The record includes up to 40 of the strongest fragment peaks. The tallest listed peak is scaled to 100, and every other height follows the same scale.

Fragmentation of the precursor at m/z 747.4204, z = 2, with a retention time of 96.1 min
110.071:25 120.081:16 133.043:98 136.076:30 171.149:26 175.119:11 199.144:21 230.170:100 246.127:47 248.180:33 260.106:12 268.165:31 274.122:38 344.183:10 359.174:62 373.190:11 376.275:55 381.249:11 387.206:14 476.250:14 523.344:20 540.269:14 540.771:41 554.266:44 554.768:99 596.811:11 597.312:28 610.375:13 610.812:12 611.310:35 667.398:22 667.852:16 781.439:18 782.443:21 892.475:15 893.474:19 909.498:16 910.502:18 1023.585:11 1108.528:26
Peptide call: VVC(cam)LIQNGSFK(tmt), 99%
Mods: carbamidomethylation on C3 and a TMT 6/10/11-plex tag on K11 | Calculated monoisotopic mass: 1492.8275 Da | Precursor error: -0.8 ppm | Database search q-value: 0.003 | Precursor neutral mass: 1492.826 Da | Residues whose order the peaks leave open: none
Assigned peaks:
F immonium: 120.08
C(cam) immonium: 133.04
a(2): 171.15
b(2): 199.14
cleaved tag: 230.17
b(3): 359.17
internal VC(cam)L: 373.19
y(1): 376.28
internal C(cam)LI: 387.21
y(2): 523.34
y(3): 610.38
y(4): 667.40
y(5): 781.44
y(6)-NH3: 892.48
y(6): 909.50
y(6) isotope: 910.50

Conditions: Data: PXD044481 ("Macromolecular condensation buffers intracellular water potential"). Sample from Mus musculus. Conditions of this sample: material: primary lung fibroblasts; tmt channels: control, hypoosmotic, hyperosmotic, low temperature, high temperature (duplicates) mixed in one run. Enzymatic digestion was performed using trypsin. Spectra were acquired by HCD fragmentation; the instrument was Q Exactive.